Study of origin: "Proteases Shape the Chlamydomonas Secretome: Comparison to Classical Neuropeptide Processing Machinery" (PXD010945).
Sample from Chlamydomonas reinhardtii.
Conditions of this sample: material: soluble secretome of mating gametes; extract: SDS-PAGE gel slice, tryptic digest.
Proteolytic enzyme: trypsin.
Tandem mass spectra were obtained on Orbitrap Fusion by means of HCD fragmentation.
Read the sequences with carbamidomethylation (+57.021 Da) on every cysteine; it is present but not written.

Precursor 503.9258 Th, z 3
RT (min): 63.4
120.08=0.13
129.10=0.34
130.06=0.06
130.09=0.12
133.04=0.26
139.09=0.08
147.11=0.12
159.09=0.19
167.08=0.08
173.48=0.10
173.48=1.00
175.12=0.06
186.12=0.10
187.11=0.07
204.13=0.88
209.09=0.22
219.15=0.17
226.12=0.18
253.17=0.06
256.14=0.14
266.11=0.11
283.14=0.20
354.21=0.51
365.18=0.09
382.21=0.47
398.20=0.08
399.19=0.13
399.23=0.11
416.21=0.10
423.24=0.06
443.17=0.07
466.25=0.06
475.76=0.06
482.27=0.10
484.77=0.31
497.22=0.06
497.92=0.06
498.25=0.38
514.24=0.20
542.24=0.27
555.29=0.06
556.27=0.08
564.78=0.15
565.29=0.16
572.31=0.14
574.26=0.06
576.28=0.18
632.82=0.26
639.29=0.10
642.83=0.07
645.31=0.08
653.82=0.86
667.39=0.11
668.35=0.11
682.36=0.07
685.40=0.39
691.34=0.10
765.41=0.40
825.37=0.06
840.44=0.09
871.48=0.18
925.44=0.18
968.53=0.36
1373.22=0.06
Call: KN[Ammonia-loss]GVCPWLRPDGK
Confidence: 75%
Could also be: something unlisted, probability 25%
Precursor neutral mass: 1508.756 Da
Fragment annotation:
129.10 → y1-H2O
130.09 → y1-NH3
133.04 → imm C(cam)
147.11 → y1
159.09 → imm W
186.12 → y2-H2O
187.11 → y2-NH3
204.13 → y2
209.09 → b2-NH3
226.12 → b2
266.11 → b3-NH3
283.14 → b3
354.21 → a4
365.18 → b4-NH3
382.21 → b4
398.20 → y4-H2O
399.19 → y4-NH3
416.21 → y4
475.76 → y8-H2O++
482.27 → internal-LRPD
484.77 → y8++
497.92 → p-H2O+++
498.25 → p-NH3+++
514.24 → a5
542.24 → b5
555.29 → y5-NH3
556.27 → y9-NH3++
564.78 → y9++
565.29 → y9++ isotope
572.31 → y5
639.29 → b6
642.83 → y11++
645.31 → b11-NH3++
653.82 → b11++
667.39 → y6-H2O
685.40 → y6
691.34 → y12++
765.41 → internal-PWLRPD
825.37 → b7
871.48 → y7
968.53 → y8